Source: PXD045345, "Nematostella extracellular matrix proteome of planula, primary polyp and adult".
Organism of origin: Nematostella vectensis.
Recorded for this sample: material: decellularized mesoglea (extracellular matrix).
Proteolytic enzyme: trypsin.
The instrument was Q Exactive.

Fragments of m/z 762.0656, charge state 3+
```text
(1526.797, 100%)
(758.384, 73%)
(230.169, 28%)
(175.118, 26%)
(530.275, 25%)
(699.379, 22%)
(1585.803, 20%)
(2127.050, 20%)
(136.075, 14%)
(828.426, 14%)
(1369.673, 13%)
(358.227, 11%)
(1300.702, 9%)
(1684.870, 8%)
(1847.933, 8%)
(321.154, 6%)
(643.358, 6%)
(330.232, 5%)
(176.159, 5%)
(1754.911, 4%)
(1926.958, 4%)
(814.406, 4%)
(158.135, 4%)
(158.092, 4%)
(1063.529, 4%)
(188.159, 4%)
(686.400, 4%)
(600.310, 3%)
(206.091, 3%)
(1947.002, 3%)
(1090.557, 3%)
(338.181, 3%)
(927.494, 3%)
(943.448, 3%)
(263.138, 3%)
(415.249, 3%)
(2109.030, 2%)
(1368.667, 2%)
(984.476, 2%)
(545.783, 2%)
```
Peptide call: [+229.1629]-QGDIDPEK[+229.1629]EDVYVYR, probability 99%
PTMs: a TMT 6/10/11-plex tag on the N-terminus and a TMT 6/10/11-plex tag on K8
Molecular formula: C96[13C]8H160N22[15N]2O33
Precursor mass error: -1.7 ppm
Bonds covered: 13 of 14
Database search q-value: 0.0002
Source protein: Ig-like domain-containing protein (NEMVEDRAFT_v1g240549, A7RTE3)
Residues: 409-423
Protein's organism: Nematostella vectensis
Precursor neutral mass: 2283.175 Da
Stretches of unproven order: P6-E7
Annotation:
ion	m/z
imm Y	136.075
y1-NH3	158.092
y1	175.118
intact tag	230.169
int(VY)	263.138
y2-NH3	321.154
a1	330.232
y2	338.181
b1	358.227
b2	415.249
b3	530.275
y4	600.310
b4	643.358
y5	699.379
b5	758.384
y6	814.406
int(PEK[+229.1629]ED)	828.426
int(PEK[+229.1629]EDV)	927.494
y7	943.448
b7	984.476
y8	1300.702
y10	1526.797
b10	1585.803
b11	1684.870
y12	1754.911
b12	1847.933
y14	1926.958
b13	1947.002